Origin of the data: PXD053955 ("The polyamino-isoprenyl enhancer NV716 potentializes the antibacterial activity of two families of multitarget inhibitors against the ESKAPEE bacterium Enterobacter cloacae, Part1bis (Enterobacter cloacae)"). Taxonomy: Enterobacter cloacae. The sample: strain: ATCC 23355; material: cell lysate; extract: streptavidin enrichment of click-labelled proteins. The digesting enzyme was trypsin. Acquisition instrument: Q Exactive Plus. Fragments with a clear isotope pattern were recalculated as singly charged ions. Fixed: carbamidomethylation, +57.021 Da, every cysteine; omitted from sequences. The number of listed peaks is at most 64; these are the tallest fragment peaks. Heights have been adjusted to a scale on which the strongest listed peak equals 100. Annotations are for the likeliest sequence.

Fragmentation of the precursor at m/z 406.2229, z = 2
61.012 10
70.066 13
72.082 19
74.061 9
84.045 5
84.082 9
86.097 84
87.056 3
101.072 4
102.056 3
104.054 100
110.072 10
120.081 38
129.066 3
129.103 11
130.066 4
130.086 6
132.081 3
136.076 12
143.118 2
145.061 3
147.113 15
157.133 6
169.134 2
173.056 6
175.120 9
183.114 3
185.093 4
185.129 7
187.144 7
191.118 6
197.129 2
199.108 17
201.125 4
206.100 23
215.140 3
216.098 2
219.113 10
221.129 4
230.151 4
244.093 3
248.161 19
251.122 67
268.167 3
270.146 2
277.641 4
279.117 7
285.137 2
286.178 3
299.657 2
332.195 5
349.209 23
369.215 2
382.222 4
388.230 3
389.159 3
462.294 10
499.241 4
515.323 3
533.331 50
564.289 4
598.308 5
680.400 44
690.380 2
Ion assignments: 104.054 [immonium M], 86.097 [immonium L/I], 251.122 [a2], 533.331 [y5], 680.400 [y6], 120.081 [immonium F], 349.209 [y3], 248.161 [y2], 147.113 [y1], 129.103 [y1-H2O], 219.113 [internal-FA], 462.294 [y4], 74.061 [immonium T], 84.082 [immonium K-NH3], 187.144 [internal-LT-CO], 279.117 [b2], 185.129 [internal-AL], 157.133 [internal-AL-CO], 191.118 [internal-FA-CO], 130.086 [y1-NH3], 332.195 [internal-FAL], 230.151 [y2-H2O], 564.289 [b5], 215.140 [internal-LT], 515.323 [y5-H2O], 268.167 [internal-ALT-H2O], 286.178 [internal-ALT], 197.129 [internal-LT-H2O]
Sequences that fit: {"MFALTTK": "secure, 99%"}
Theoretical neutral mass: 810.4310 Da | Intensity explained: 73% | Cleavages seen: 6 of 6 | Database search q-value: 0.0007 | From protein: tRNA (cytidine(34)-2'-O)-methyltransferase (trmL, A0AAW6NNE6) | Protein's organism: Enterobacter cloacae | Precursor neutral mass: 810.431 Da | Residues the ladder does not order: none